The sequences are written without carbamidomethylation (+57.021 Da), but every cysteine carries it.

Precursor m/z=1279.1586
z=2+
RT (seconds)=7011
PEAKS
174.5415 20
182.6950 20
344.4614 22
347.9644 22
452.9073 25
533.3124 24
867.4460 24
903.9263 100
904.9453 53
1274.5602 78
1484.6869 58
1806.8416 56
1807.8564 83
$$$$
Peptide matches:
1) LGLLGSPLPPGAPLPGPGSGSGSACGQR (60%)
2) other (40%)
Measured neutral mass: 2556.303 Da
Peak annotations:
m/z 1274.5602: y14
m/z 1484.6869: y16
m/z 1806.8416: y20
m/z 903.9263: y20++
m/z 533.3124: int. PLPPGA
m/z 1807.8564: y20 isotope

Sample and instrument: The origin of the sample is Homo sapiens. Recorded for this sample: material: retinal pigment epithelium, organelle-enriched fraction; clinical group: early AMD (Minnesota Grading System stage 2). Digested with trypsin. Acquired on Orbitrap Fusion Lumos.